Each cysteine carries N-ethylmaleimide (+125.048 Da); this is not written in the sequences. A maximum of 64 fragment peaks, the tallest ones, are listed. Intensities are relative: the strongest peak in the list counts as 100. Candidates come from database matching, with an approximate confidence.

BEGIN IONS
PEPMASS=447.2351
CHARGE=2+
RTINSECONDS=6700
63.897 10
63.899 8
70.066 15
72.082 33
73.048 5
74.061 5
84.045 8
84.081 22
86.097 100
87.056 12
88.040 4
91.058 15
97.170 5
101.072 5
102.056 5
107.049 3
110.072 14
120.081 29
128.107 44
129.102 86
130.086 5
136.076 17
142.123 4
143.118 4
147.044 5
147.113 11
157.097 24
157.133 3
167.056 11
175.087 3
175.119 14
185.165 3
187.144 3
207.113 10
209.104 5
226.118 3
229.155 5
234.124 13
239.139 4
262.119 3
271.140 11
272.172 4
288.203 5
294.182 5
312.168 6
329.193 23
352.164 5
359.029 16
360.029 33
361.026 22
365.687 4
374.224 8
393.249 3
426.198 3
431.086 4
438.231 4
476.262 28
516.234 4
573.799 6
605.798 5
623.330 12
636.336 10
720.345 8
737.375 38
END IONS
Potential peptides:
  GVNFFGPR: very high, 99%
Elemental formula: C42H60N12O10
Error: +0.1 ppm
Cleavages seen: 6 of 7
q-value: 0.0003
Measured neutral mass: 892.456 Da
Residues the ladder does not order: G1-V2
Ion assignments:
129.10: a2
737.38: y6
72.08: imm. V
120.08: imm. F
476.26: y4
157.10: b2
329.19: y3
70.07: imm. P
175.12: y1
87.06: imm. N
623.33: y5
271.14: b3
720.35: y6-NH3
312.17: y5++
352.16: internal FFG
272.17: y2
438.23: prec-H2O++

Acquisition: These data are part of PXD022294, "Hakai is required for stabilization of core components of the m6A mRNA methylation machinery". Sample origin: Drosophila melanogaster. Sample details: strain: S2R+; material: cells; genotype: control knockdown (lacZ dsRNA). Proteins were digested with trypsin. Instrument used: Q Exactive Plus. Fragmentation used: HCD.